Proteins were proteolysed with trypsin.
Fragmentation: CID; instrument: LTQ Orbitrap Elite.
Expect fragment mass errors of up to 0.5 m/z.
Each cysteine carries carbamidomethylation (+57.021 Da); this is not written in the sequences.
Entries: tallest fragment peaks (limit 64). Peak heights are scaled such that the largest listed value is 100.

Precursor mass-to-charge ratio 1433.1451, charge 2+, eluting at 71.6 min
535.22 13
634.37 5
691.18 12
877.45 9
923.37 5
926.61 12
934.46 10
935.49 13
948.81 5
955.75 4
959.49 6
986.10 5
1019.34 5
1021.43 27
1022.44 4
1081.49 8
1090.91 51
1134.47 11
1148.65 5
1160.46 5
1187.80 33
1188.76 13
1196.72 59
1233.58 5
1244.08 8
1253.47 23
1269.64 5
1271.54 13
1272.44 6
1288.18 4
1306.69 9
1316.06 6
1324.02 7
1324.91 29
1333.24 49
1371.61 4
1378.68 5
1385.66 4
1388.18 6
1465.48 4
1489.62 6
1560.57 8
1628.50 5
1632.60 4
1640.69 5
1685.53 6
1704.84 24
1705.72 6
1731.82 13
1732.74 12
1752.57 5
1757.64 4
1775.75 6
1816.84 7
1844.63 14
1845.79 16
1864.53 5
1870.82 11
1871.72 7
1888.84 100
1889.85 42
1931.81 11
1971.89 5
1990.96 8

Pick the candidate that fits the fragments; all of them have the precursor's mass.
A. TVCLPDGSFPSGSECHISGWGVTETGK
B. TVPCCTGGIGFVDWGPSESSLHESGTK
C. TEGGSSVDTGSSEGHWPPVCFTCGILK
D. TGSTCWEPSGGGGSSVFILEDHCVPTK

TVCLPDGSFPSGSECHISGWGVTETGK, labeled A.

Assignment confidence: very high
Peak assignments: 535.22 = y5; 634.37 = y6; 691.18 = y7; 877.45 = y8; 934.46 = y9; 1021.43 = y10; 1134.47 = y11; 1271.54 = y12; 1560.57 = y14; 1704.84 = y16; 1888.84 = y18; 1090.91 = y21++; 1196.72 = y23++; 1333.24 = y25++; 1731.82 = b16; 1844.63 = b17; 1931.81 = b18; 1870.82 = y18-H2O; 1081.49 = y21-H2O++; 1187.80 = y23-H2O++; 1244.08 = y24-H2O++; 959.49 = b9-H2O; 1816.84 = a17; 1253.47 = y12-H2O or y24++; 1022.44 = y10 13C; 1272.44 = y12 13C; 1705.72 = y16 13C; 1732.74 = b16 13C; 1845.79 = b17 13C; 1889.85 = y18 13C